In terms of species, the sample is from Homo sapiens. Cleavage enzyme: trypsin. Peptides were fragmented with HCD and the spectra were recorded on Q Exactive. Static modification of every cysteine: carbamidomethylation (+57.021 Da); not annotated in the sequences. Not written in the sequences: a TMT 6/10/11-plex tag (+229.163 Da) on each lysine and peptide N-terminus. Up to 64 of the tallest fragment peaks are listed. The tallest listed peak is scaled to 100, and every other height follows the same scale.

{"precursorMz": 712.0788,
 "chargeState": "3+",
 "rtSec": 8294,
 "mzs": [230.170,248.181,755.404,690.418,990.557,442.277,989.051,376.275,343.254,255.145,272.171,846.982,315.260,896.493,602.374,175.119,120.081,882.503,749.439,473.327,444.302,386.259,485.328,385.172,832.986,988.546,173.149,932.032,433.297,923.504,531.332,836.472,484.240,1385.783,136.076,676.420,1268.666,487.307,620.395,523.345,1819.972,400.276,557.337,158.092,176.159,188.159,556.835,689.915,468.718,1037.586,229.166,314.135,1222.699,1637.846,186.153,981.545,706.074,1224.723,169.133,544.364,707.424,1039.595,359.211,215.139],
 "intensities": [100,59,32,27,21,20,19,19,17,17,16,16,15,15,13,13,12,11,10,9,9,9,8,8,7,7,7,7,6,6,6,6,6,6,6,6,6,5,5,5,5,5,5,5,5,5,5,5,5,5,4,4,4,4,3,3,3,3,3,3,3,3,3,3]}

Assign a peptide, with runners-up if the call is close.
ITSAFSSVKPSEAVPR [very strong, 99%]

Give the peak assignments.
| m/z | ion |
|---|---|
| 120.08 | immonium F |
| 158.09 | y1-NH3 |
| 175.12 | y1 |
| 230.17 | intact tag |
| 255.15 | y2-NH3 |
| 272.17 | y2 |
| 314.14 | internal PSE |
| 315.26 | a1 |
| 343.25 | b1 |
| 385.17 | internal PSEA |
| 442.28 | y4 |
| 444.30 | b2 |
| 484.24 | internal PSEAV |
| 531.33 | b3 |
| 544.36 | internal SVK |
| 556.84 | y8(2+) |
| 557.34 | y8(2+) 13C |
| 602.37 | b4 |
| 690.42 | b9(2+) |
| 706.07 | precursor-H2O(3+) |
| 749.44 | b5 |
| 755.40 | y7 |
| 836.47 | b6 |
| 846.98 | b12(2+) |
| 882.50 | b13(2+) |
| 896.49 | y15(2+) |
| 923.50 | b7 |
| 932.03 | b14(2+) |
| 1385.78 | y11 |

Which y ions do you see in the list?
y1, y2, y4, y7, y8, y11 and y15.

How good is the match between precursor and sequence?
The m/z should be 712.0806 in theory, so the error is -2.5 ppm.

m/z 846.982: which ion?
m/z: 846.982 | Ion: b12(2+) | Description: the first 12 residues (ITSAFSSVKPSE), charge 2+